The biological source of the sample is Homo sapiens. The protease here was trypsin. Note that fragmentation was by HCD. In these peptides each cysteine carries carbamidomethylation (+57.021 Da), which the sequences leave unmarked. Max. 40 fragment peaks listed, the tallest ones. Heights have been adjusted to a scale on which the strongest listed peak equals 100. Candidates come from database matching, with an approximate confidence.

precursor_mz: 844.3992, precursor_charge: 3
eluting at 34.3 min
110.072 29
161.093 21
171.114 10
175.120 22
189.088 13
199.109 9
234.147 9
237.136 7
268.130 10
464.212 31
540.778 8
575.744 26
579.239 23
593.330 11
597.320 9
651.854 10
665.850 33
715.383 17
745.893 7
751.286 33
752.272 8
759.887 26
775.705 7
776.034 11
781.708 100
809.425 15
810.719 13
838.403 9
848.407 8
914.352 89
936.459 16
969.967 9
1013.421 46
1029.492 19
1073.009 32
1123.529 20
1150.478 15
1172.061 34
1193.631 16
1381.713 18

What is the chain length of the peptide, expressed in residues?
It contains 25 residues.

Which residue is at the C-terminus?
R = arginine.

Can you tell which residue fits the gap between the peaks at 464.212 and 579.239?
The gap amounts to 115.027; the matching residue is aspartate (D) at residue mass 115.027.

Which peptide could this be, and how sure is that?
TSPTSGEGARPGGIIHVYGDDSSDR
Conf.: 99%

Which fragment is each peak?
mz,ion
175.120,y1
464.212,y4
579.239,y5
751.286,y7
914.352,y8
1013.421,y9
1150.478,y10
575.744,y10^2+
936.459,y18^2+
1029.492,y20^2+
1073.009,y21^2+
1123.529,y22^2+
1172.061,y23^2+
781.708,y23^3+
810.719,y24^3+
189.088,b2
1381.713,b15
759.887,b16^2+
809.425,b17^2+
268.130,b3-H2O
161.093,a2
838.403,precursor-H2O^3+
171.114,internal GI
199.109,internal PT
237.136,internal HV
110.072,imm(H)